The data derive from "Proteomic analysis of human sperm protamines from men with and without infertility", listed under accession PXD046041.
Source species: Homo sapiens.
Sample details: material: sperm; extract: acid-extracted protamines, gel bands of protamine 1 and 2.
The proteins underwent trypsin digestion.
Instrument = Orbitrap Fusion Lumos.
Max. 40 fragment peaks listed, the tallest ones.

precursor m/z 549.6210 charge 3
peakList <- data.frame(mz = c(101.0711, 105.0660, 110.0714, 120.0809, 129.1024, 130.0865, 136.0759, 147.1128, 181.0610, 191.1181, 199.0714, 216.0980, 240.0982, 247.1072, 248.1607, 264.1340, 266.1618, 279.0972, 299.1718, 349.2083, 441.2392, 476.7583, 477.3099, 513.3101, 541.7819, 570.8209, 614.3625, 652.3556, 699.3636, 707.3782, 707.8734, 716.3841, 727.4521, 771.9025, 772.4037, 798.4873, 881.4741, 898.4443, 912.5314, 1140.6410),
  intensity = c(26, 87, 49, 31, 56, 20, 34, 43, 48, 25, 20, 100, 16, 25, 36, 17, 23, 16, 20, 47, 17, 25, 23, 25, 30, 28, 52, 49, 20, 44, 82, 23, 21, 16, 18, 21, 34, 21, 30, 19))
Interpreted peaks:
147.1128  y1 +K
248.1607  y2 +T
349.2083  y3 +T
614.3625  y5 +HK
727.4521  y6 +L
798.4873  y7 +A
912.5314  y8 +N
513.3101  y9++ +L
1140.6410  y10 +D
570.8209  y10++
652.3556  y11++ +Y
716.3841  y12++ +Q
216.0980  b2 +SQ
129.1024  y1-H2O
130.0865  y1-NH3
299.1718  y5-NH3++
707.3782  y12-H2O++
707.8734  y12-NH3++
771.9025  y13-NH3++
199.0714  b2-NH3
266.1618  internal HK
279.0972  internal YD
101.0711  imm. Q
110.0714  imm. H
136.0759  imm. Y
772.4037  y13-NH3++ 13C
Best match: SQQYDLNALHKTTK
Match probability: 99%
Modifications: none; Calculated monoisotopic mass: 1645.8424 Da; Error: -0.7 ppm; Source protein: Semenogelin-1 (SEMG1, P04279); Protein's organism: Homo sapiens; Neutral mass: 1645.841 Da; Stretches of unproven order: S1-Q2, H10-K11